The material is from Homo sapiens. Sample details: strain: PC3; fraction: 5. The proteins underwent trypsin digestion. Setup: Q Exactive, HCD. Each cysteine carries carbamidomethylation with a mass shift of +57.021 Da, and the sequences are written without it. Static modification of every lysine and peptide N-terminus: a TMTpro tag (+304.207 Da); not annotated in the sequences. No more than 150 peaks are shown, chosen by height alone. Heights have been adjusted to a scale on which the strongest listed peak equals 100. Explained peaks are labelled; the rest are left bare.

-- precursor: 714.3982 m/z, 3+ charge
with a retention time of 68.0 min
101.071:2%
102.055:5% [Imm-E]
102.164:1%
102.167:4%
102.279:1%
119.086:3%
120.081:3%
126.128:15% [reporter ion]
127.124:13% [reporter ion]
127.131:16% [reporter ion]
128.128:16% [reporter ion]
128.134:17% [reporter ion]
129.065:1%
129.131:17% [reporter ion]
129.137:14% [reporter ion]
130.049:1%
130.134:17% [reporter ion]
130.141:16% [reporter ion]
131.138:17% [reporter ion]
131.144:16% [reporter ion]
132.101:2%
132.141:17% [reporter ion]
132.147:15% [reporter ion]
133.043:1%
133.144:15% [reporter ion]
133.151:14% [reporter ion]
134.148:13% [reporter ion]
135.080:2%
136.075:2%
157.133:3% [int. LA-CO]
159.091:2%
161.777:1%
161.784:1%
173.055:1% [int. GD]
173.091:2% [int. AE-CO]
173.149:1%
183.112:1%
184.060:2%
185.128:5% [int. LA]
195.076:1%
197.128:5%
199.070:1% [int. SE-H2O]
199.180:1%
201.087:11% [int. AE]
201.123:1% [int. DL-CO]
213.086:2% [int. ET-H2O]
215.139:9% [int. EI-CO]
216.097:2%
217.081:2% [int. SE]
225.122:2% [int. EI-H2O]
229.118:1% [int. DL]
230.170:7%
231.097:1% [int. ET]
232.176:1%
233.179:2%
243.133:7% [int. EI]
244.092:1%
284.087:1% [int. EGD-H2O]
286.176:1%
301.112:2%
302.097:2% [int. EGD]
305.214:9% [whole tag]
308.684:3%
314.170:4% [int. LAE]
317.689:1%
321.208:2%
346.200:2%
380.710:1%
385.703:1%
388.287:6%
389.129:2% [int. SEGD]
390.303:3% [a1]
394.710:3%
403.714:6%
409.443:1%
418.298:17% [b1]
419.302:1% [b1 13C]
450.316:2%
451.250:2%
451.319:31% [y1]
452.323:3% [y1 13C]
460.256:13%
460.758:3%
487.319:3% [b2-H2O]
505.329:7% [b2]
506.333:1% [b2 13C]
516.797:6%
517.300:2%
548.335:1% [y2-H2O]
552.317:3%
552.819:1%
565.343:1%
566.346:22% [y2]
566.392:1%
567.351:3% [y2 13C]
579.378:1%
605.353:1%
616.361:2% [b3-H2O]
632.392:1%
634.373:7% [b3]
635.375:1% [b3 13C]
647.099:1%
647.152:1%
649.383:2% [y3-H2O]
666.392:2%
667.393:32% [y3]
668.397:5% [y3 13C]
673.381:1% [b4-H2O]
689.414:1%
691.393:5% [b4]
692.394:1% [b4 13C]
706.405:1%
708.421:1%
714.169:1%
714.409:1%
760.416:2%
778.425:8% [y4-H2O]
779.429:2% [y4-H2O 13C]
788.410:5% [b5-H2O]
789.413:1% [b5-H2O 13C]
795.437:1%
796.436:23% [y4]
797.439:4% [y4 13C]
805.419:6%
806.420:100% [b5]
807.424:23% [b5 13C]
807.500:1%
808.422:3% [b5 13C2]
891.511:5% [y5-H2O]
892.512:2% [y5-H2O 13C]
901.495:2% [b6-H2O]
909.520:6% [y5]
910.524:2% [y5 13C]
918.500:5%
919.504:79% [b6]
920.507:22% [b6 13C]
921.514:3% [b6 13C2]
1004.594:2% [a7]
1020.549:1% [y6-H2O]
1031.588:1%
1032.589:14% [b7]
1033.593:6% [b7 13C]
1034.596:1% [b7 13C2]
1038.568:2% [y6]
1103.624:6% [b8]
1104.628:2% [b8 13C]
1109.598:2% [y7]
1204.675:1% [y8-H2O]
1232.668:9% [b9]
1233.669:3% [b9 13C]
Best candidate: LSEGDLLAEIETDK 0.99
Mods: only the fixed ones | Elemental formula: C81[13C]14H159N17[15N]4O33 | Calculated mass: 2140.1760 Da | Share of listed intensity explained: 85% | Backbone bonds with an ion: 13 of 13 | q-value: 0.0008 | Source protein: Dihydrolipoyllysine-residue acetyltransferase component of pyruvate dehydrogenase complex, mitochondrial (DLAT, P10515) | Taxon: Homo sapiens | Neutral mass: 2140.173 Da